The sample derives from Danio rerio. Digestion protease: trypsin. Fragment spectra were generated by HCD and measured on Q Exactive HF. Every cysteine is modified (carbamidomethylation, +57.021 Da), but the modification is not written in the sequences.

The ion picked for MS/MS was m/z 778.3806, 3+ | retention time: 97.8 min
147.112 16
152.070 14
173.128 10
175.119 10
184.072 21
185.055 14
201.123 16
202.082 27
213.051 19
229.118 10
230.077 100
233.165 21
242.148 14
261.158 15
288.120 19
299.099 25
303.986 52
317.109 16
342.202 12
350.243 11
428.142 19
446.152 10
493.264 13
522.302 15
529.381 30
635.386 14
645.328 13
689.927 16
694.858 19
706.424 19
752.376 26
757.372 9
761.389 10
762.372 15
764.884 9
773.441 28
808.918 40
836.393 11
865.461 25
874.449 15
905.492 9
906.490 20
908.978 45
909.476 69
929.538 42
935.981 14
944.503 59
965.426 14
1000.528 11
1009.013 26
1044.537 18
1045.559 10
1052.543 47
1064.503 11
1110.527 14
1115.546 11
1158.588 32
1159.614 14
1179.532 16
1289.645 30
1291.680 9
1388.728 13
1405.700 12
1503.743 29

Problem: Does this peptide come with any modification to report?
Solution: None.

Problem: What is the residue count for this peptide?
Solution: Residue count: 21.

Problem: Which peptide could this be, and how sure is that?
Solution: NDSEASLIDVMNDGVEDLRLK
Match probability: 99%
Could also be: none

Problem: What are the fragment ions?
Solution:
147.112,y1
173.128,int. SL-CO
201.123,int. SL
202.082,a2
213.051,b2-NH3
229.118,int. ID
230.077,b2
288.120,int. SEA
299.099,b3-H2O
317.109,b3
342.202,int. LID
428.142,b4-H2O
446.152,b4
529.381,y4
645.328,y11^2
694.858,y12^2
752.376,y13^2
773.441,y6
808.918,y14^2
865.461,y15^2
908.978,y16^2
909.476,y16^2 isotope
929.538,y8
935.981,y17-NH3^2
944.503,y17^2
1009.013,y18^2
1052.543,y19^2
1289.645,y11
1388.728,y12
1503.743,y13

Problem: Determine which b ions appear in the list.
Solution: b2, b3 and b4.

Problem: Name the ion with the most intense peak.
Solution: m/z 230.077: b2, the first 2 residues (ND), charge 1+.